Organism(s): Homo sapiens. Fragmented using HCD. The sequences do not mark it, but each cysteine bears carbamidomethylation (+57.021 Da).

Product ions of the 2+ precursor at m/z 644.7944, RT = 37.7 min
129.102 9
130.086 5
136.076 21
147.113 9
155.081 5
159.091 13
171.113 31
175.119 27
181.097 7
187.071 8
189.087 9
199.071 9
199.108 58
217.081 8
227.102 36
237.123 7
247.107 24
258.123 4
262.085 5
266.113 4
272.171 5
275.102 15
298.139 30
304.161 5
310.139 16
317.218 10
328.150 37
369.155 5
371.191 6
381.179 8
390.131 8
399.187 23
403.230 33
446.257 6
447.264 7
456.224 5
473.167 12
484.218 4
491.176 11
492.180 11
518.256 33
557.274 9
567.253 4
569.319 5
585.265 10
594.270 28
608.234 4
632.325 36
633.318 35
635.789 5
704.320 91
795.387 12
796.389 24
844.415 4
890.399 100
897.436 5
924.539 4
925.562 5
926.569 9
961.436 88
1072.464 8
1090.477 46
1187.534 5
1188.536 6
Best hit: TPEAWADDVER (0.99)
Formula: C55H81N15O21
Monoisotopic mass: 1287.5731 Da
Mass error: +0.9 ppm
Explained intensity: 69%
Measured neutral mass: 1287.574 Da
Matched peaks:
W immonium: 159.091
a2+: 171.113
y1+: 175.119
b2-H2O+: 181.097
internal AD: 187.071
b2+: 199.108
internal PE: 227.102
internal AW: 258.123
internal PEA: 298.139
y2+: 304.161
b3-H2O+: 310.139
b3+: 328.150
a4+: 371.191
b4-H2O+: 381.179
b4+: 399.187
y3+: 403.230
internal PEAW: 484.218
y4+: 518.256
a5+: 557.274
b5-H2O+: 567.253
b5+: 585.265
y10++: 594.270
precursor-H2O++: 635.789
y6+: 704.320
y7+: 890.399
y8+: 961.436
y9-H2O+: 1072.464
y9+: 1090.477
y10+: 1187.534
y10+ 13C: 1188.536